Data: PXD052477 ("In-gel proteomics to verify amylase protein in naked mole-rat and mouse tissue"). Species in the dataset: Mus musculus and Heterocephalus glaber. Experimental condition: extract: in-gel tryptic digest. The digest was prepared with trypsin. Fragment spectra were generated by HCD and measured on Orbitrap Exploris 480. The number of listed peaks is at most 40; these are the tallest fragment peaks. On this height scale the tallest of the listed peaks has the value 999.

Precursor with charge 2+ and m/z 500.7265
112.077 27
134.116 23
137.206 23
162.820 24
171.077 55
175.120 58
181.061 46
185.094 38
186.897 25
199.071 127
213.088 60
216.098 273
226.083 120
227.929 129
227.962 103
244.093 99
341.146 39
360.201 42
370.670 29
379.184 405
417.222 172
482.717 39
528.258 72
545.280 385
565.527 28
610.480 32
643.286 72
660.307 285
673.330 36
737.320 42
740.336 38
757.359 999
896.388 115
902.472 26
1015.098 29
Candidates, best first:
- NEPDQGGQR (99%)
PTMs: none
Calculated mass: 999.4370 Da
Mass error: +1.5 ppm
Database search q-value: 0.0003
Interpreted peaks:
112.077 27 ?
134.116 23 ?
137.206 23 ?
162.820 24 ?
171.077 55 ?
175.120 58 y1
181.061 46 ?
185.094 38 int(PD-CO)
186.897 25 ?
199.071 127 ?
213.088 60 int(PD)
216.098 273 a2
226.083 120 b2-H2O
227.929 129 ?
227.962 103 ?
244.093 99 b2
341.146 39 b3
360.201 42 y3
370.670 29 y7-NH3²⁺
379.184 405 y7²⁺
417.222 172 y4
482.717 39 ?
528.258 72 y5-NH3
545.280 385 y5
565.527 28 ?
610.480 32 ?
643.286 72 y6-NH3
660.307 285 y6
673.330 36 ?
737.320 42 ?
740.336 38 y7-NH3
757.359 999 y7
896.388 115 ?
902.472 26 ?
1015.098 29 ?